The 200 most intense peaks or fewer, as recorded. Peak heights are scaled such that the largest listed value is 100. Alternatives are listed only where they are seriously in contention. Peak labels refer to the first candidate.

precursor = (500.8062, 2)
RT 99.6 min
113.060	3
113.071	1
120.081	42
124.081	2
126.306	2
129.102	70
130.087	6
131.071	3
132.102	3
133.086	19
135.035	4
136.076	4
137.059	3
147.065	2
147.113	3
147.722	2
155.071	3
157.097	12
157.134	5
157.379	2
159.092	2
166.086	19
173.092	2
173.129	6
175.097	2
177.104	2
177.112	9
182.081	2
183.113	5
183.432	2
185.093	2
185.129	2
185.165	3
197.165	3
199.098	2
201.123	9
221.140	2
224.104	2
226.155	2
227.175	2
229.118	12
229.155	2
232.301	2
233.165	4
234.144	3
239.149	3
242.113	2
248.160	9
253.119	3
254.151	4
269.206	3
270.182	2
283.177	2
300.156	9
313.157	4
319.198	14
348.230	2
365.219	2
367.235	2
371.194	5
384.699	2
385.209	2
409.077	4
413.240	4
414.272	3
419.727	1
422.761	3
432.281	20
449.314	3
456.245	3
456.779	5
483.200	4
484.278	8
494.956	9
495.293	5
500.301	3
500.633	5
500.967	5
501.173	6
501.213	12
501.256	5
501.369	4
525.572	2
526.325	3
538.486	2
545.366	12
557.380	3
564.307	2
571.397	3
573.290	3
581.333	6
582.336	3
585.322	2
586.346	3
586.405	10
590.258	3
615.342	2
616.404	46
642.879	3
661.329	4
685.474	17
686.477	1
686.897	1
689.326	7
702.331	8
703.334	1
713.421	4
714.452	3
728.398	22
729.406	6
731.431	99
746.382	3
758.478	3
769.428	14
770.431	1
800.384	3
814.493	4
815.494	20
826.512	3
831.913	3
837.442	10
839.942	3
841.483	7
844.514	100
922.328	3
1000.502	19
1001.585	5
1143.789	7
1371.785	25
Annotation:
ion	m/z
y1	147.113
y2	248.160
y3	319.198
y4	432.281
y5	545.366
y6	616.404
y7	731.431
y8	844.514
y8++	422.761
b2	157.097
b3	270.182
b4	385.209
b5	456.245
y1-NH3	130.087
y4-H2O	414.272
y7-H2O	713.421
a2	129.102
int. AI-CO	157.134
int. AT	173.092
int. AI	185.129
int. LD-CO	201.123
int. IL	227.175
int. LD	229.118
int. LDA	300.156
int. LDAI	413.240
Proposed peptide: GVLDAILATK - 99%
Mods: none; Precursor error: +1.4 ppm; Share of listed intensity explained: 46%; Backbone bonds with an ion: 8 of 9; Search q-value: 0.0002; Protein match: Probable bifunctional dTTP/UTP pyrophosphatase/methyltransferase protein (ASMTL, O95671); Position in protein: 609-618; Species: Homo sapiens

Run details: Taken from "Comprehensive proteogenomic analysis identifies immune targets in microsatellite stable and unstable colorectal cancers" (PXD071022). The specimen is from Homo sapiens. Sample details: material: primary tumor tissue (colon); clinical group: colorectal adenocarcinoma; extract: HLA class I peptides (W6/32 immunoprecipitation). No protease step here; the peptides were measured undigested. Run on Orbitrap Ascend.